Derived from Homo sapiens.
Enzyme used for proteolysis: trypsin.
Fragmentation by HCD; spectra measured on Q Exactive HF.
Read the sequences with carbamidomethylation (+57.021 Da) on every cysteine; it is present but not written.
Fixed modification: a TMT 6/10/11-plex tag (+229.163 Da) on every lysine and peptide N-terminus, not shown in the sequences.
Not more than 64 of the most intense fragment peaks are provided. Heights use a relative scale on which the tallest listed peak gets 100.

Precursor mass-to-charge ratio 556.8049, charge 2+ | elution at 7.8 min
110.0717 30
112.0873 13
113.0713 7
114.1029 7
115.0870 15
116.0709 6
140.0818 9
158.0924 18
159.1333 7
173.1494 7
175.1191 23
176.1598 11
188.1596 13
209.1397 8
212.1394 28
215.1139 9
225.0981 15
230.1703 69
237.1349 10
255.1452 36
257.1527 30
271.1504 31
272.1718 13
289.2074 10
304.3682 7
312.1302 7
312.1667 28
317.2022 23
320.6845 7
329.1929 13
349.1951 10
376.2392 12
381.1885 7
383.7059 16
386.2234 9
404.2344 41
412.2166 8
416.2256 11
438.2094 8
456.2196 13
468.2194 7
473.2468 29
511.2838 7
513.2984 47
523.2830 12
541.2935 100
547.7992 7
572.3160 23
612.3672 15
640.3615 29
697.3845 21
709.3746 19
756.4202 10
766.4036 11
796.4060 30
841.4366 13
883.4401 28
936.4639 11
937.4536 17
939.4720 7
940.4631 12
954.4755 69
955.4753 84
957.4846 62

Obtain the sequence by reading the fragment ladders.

The precursor sits at m/z 556.8049 with charge 2+, so the neutral mass is 1111.595 Da.

With water plus a proton (19.018) as the starting point, the y ladder from the C-terminus reads:
y1 175.1191: +156.1013 = R
y2 272.1718: +97.0527 = P
y3 329.1929: +57.0211 = G
y4 416.2256: +87.0327 = S
y5 473.2468: +57.0212 = G
y6 572.3160: +99.0692 = V
y7 709.3746: +137.0586 = H
y8 796.4060: +87.0314 = S
Between the last y ion and the whole peptide (MH+): 316.20 = S with the terminal +229.16

Beginning at a proton (1.007), read the b ions from the N-terminus:
b1 317.2022: +316.1949 = S with the terminal +229.16
b2 404.2344: +87.0322 = S
b3 541.2935: +137.0591 = H
b4 640.3615: +99.0680 = V
b5 697.3845: +57.0230 = G
b7 841.4366: +144.0521 = a gap that fits G + S (order open)
The gap from the last b ion to the whole peptide (MH+, less water) is 253.16, which corresponds to a gap that fits P + R (order open)

The peptide that matches is SSHVGSGPR, with a calculated mass of 1111.594 Da.

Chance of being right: 0.99
Explained peaks: 110.0717 = immonium H, 112.0873 = immonium R-NH3, 158.0924 = y1-NH3, 175.1191 = y1, 209.1397 = HV-CO internal, 225.0981 = SH internal, 230.1703 = intact tag, 237.1349 = HV internal, 255.1452 = y2-NH3, 272.1718 = y2, 289.2074 = a1, 312.1667 = y3-NH3, 317.2022 = b1, 320.6845 = b4^2+, 329.1929 = y3, 349.1951 = b5^2+, 376.2392 = a2, 381.1885 = SHVG internal, 383.7059 = b6-H2O^2+, 386.2234 = b2-H2O, 404.2344 = b2, 412.2166 = b7-H2O^2+, 416.2256 = y4, 456.2196 = y5-NH3, 473.2468 = y5, 513.2984 = a3, 523.2830 = b3-H2O, 541.2935 = b3, 547.7992 = p-H2O^2+, 572.3160 = y6, 612.3672 = a4, 640.3615 = b4, 697.3845 = b5, 709.3746 = y7, 766.4036 = b6-H2O, 796.4060 = y8, 841.4366 = b7